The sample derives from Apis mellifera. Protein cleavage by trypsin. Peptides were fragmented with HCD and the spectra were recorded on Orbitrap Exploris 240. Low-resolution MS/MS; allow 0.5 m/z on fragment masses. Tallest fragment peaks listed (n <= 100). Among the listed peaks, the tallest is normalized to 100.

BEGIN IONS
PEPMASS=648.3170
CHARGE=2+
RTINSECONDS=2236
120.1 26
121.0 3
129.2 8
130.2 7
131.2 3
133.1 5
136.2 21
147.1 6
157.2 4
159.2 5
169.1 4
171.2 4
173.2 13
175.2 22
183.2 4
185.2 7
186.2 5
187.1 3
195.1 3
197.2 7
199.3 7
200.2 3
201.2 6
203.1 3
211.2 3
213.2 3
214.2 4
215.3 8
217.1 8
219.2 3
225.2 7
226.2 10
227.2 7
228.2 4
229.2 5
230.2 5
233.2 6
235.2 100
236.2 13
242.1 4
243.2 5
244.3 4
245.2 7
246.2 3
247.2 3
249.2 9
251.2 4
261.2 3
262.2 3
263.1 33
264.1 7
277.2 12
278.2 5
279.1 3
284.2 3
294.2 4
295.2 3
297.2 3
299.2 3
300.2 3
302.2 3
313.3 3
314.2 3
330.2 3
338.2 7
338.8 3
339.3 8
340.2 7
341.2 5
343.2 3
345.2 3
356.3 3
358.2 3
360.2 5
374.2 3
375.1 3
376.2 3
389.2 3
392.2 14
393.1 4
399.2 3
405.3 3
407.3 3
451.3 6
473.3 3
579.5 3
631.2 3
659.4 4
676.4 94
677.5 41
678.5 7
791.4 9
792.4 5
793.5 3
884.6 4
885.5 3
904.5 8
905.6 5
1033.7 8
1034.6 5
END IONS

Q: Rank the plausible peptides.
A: DFELDPQLYR (prob. 99%)

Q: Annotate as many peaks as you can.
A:
immonium F 120.1
immonium Y 136.2
y1 175.2
a2 235.2
b2-H2O 245.2
b2 263.1
y2 338.2
b3-H2O 374.2
b3 392.2
b3 isotope 393.1
y3 451.3
y4 579.5
y5-NH3 659.4
y5 676.4
y5 isotope 677.5
y6 791.4
y6 isotope 792.4
y7 904.5
y7 isotope 905.6
y8 1033.7
y8 isotope 1034.6

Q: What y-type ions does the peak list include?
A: y1, y2, y3, y4, y5, y6, y7 and y8.